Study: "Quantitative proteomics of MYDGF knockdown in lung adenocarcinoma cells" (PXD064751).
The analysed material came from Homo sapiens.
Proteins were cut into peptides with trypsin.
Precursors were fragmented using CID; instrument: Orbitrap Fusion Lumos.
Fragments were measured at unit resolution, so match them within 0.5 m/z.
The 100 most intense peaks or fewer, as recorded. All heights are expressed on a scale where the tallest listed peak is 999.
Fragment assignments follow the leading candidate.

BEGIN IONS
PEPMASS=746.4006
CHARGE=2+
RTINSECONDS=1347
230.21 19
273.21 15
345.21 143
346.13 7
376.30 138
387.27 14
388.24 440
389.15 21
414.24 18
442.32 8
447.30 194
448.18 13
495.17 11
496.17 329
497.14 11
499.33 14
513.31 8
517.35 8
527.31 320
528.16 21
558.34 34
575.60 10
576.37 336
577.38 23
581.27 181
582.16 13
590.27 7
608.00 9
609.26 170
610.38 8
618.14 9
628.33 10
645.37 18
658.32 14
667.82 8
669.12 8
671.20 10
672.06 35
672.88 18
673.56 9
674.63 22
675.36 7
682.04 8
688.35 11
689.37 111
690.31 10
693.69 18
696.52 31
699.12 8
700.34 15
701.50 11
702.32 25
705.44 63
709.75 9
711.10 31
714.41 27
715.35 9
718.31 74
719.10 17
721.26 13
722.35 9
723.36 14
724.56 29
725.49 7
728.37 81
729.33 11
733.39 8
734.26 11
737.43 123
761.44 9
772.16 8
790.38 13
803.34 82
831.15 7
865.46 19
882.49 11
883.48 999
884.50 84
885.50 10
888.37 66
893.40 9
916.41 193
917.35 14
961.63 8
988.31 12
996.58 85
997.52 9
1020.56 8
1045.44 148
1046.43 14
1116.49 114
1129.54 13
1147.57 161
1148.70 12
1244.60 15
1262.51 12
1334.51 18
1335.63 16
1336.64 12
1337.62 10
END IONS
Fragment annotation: y1 +K(+229.16) 376.30 | y2 +A 447.30 | b7 1045.44 | b8 +A 1116.49 | y3-NH3 558.34 | b5-NH3 803.34 | prec-H2O 2+ 737.43 | y2 iso1 448.18 | b7 iso1 1046.43
Rank 1: (+229.16)-ESMENPQAK(+229.16)
Confidence in the match: 0.90
Modifications: a TMT 6/10/11-plex tag on the N-terminus and a TMT 6/10/11-plex tag on K9; Elemental formula: C57[13C]8H108N14[15N]2O21S; Monoisotopic mass: 1490.7805 Da; Intensity explained: 15%; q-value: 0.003; From protein: Calmodulin-regulated spectrin-associated protein 2 (CAMSAP2, Q08AD1); Species: Homo sapiens; Neutral mass: 1490.787 Da